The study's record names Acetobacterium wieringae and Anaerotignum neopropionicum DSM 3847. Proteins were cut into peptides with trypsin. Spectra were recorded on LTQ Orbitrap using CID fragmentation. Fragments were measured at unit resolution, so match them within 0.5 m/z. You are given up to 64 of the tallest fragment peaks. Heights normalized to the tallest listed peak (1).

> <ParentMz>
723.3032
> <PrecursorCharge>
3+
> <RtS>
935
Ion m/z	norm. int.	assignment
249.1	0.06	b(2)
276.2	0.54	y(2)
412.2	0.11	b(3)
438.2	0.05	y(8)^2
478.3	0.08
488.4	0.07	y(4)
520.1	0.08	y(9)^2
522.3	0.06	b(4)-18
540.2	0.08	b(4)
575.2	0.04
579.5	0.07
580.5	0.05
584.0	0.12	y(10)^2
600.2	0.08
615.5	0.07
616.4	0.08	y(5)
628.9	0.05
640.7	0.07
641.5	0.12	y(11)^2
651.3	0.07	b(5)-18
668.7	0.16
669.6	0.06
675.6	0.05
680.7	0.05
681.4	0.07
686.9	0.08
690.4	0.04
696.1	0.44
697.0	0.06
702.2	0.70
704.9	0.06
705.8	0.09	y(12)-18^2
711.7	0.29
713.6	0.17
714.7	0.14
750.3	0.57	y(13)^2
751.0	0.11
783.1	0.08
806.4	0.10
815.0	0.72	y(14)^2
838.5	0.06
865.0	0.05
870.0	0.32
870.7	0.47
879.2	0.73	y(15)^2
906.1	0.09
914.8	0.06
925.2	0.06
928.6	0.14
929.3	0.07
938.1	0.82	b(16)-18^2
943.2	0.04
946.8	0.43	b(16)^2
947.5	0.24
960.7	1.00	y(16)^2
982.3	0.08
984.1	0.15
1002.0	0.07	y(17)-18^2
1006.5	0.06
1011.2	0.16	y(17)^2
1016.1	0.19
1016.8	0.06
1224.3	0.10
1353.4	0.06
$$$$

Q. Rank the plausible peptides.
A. M(+15.99)TYQEAM(+15.99)DQYGSDKPDTR
Probability: 0.99

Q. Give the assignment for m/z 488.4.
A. m/z 488.4 is labelled y(4), which refers to the last 4 residues (PDTR), charge 1+.

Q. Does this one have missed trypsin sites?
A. There are none.